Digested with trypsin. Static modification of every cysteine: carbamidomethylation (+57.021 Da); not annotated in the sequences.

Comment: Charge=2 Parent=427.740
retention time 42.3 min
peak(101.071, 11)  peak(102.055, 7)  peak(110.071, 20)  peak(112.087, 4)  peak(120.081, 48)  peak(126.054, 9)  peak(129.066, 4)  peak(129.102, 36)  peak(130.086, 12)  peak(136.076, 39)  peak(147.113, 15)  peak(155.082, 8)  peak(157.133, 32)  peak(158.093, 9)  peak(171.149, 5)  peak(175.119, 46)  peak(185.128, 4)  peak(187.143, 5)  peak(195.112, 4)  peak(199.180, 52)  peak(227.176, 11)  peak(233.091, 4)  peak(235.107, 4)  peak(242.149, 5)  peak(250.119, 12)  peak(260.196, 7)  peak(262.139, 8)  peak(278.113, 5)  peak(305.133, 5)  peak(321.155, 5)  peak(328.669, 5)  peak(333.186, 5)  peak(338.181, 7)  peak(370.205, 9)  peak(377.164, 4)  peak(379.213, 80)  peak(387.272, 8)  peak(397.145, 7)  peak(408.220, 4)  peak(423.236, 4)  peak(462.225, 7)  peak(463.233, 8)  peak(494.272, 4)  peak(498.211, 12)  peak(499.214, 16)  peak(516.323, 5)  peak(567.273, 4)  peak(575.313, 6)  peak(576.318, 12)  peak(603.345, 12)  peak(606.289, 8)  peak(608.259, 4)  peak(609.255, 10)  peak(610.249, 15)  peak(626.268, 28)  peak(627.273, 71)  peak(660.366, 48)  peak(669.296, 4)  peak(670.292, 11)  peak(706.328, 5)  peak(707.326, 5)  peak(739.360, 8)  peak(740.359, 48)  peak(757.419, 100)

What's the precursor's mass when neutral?
Mass (neutral) 853.465 Da, computed as (m/z − 1.00728) × 2.

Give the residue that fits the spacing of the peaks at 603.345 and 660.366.
gap=57.021; residue=glycine (G); residue mass=57.021

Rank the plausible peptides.
PPGSEVLR
Certainty: confident

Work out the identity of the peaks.
imm(E) = 102.055, imm(R-NH3) = 112.087, y1-NH3 = 158.093, y1 = 175.119, b2 = 195.112, b4-H2O = 321.155, y7-H2O(2+) = 370.205, y7(2+) = 379.213, y3 = 387.272, b6 = 567.273, y5 = 603.345, y6 = 660.366, y7 = 757.419

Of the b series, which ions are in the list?
b2 and b6.